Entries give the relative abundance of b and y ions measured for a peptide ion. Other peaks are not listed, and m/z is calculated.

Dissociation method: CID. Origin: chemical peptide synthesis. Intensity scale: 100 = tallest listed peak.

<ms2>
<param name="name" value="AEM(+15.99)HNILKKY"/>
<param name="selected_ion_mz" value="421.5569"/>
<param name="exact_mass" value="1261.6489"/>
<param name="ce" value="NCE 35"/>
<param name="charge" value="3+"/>
<masses>155.592 182.081 201.087 219.639 243.094 276.181 300.116 332.723 348.122 356.658 413.200 438.271 458.274 477.247 485.181 541.295 551.355 596.313 599.224 664.439 712.308 778.482 825.392 915.541 953.487 1062.576</masses>
<heights>22 17 60 1 2 6 3 8 12 10 1 33 90 7 9 33 61 100 14 8 13 8 8 1 5 1</heights>
<ion>"y2++" "y1" "b2" "y3++" "b4++" "y4++" "b5++" "y5++" "b3" "b6++" "b7++" "y3" "y7++" "b8++" "b4" "b9++" "y4" "y9++" "b5" "y5" "b6" "y6" "b7" "y7" "b8" "y8"</ion>
</ms2>

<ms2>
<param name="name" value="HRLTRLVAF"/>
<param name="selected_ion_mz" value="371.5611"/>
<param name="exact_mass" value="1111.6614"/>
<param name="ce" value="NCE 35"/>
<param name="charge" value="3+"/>
<masses>147.587 166.086 204.129 237.123 254.653 294.167 332.704 336.192 389.246 438.780 449.276 474.299 488.309 508.299 605.377 664.400 706.425 777.484 819.509 876.553</masses>
<heights>1 15 1 4 1 1 3 1 3 26 1 100 1 1 1 1 1 1 1 1</heights>
<ion>"b2++" "y1" "b3++" "y2" "b4++" "b2" "b5++" "y3" "b6++" "b7++" "y4" "b8++" "y8++" "b4" "y5" "b5" "y6" "b6" "y7" "b7"</ion>
</ms2>

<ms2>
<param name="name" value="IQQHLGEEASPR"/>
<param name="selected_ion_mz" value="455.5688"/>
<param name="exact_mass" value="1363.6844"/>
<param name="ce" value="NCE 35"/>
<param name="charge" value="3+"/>
<masses>136.589 175.119 180.106 215.624 242.150 254.137 272.172 280.145 310.679 339.190 344.667 359.204 370.208 373.177 403.711 429.719 430.241 468.233 498.249 503.751 507.267 547.267 559.283 562.278 595.794 620.352 677.373 688.326 745.348 806.416 858.432 935.458 995.490 1006.495</masses>
<heights>1 5 2 2 50 4 25 3 11 7 2 50 4 3 33 25 94 21 27 35 35 7 51 100 1 7 11 14 37 13 13 2 2 1</heights>
<ion>"y2++" "y1" "y3++" "y4++" "b2" "b4++" "y2" "y5++" "b5++" "b6++" "y6++" "y3" "b3" "y7++" "b7++" "y8++" "y4" "b8++" "y9++" "b9++" "b4" "b10++" "y5" "y10++" "b11++" "b5" "b6" "y6" "y7" "b7" "y8" "b8" "y9" "b9"</ion>
</ms2>